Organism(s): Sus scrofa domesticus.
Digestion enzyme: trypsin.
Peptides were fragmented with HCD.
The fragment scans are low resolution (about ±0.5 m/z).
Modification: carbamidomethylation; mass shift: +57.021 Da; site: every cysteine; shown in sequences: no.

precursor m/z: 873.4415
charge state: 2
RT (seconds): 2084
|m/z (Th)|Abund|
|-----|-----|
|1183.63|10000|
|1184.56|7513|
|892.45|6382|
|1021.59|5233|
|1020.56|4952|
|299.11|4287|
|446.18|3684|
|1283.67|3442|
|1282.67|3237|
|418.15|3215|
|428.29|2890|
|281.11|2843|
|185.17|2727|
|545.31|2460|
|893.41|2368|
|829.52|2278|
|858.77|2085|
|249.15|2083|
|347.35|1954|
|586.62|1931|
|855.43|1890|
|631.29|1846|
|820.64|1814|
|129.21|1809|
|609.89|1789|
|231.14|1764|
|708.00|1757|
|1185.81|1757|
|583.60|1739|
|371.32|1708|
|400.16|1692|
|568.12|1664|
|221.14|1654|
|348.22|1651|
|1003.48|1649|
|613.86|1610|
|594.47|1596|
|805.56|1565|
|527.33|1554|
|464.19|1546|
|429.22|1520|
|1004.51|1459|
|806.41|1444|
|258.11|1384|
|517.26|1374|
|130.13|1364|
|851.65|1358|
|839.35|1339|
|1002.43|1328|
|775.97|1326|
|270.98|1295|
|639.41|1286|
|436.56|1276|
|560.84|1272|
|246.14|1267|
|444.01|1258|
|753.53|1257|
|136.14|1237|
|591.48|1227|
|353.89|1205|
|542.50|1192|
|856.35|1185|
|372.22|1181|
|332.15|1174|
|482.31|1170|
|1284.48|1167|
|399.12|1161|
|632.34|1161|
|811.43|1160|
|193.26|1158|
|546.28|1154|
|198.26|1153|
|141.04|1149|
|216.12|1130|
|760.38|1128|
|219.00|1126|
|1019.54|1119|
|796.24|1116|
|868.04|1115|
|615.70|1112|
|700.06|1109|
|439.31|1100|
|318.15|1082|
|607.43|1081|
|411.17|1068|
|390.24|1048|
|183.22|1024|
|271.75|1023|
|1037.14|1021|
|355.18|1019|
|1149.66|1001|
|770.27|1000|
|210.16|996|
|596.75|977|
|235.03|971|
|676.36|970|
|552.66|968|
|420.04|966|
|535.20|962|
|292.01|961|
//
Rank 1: GGTTFVYQSSSNVATVK
Match probability: 0.99
Elemental formula: C76H120N20O27; Calculated mass: 1744.8632 Da; Error: +3.0 ppm; Cleavages seen: 11 of 16; Precursor neutral mass: 1744.868 Da; Specificity: one end was not made by the enzyme
Ion assignments: immonium Y (136.14); b3 (216.12); y2 (246.14); b4-18 (299.11); y3 (347.35); y4 (418.15); b5-18 (446.18); b5 (464.19); y5 (517.26); b6-18 (545.31); b6-18 M+1 (546.28); y6 (631.29); y8 (805.56); y9 (892.45); y9 M+1 (893.41); y10-17 (1003.48); y10 (1020.56); y11 (1183.63); y11 M+1 (1184.56); y12 (1282.67)